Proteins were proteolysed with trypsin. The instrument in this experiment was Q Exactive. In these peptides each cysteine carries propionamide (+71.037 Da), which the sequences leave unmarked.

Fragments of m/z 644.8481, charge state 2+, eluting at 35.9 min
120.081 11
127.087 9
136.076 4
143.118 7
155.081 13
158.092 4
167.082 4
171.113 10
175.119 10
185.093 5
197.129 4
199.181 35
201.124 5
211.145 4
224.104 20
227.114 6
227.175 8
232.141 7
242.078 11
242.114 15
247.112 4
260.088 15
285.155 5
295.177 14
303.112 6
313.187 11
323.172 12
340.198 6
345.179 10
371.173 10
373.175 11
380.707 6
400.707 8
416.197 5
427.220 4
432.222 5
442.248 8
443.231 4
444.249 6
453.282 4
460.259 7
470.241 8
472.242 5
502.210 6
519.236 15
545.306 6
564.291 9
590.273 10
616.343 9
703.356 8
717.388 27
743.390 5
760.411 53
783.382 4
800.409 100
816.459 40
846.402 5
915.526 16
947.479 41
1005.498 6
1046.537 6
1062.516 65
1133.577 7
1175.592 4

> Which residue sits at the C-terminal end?
It is arginine (R).

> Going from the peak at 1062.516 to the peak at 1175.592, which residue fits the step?
Measured gap 113.076 versus residue mass 113.084: a match to leucine or isoleucine (L/I).

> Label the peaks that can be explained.
175.119 y1 +R | 232.141 y2 +G | 564.291 y6 | 760.411 y8 +PV | 380.707 y8^2 | 1005.498 y11 +GGM | 1062.516 y12 +G | 1175.592 y13 +I | 227.175 b2 +II | 158.092 y1-NH3 | 743.390 y8-NH3 | 199.181 a2 | 285.155 internal-IGGG | 303.112 internal-GGGM | 120.081 immonium F

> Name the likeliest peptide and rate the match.
IIGGGMPVGAFGGR 0.95
Likely interfering peptide: GSDLVVTAIAEGR [z=2] - 260.088 b3 | 432.222 y4 | 472.242 b5 | 545.306 y5 | 616.343 y6 | 717.388 y7 | 816.459 y8 | 915.526 y9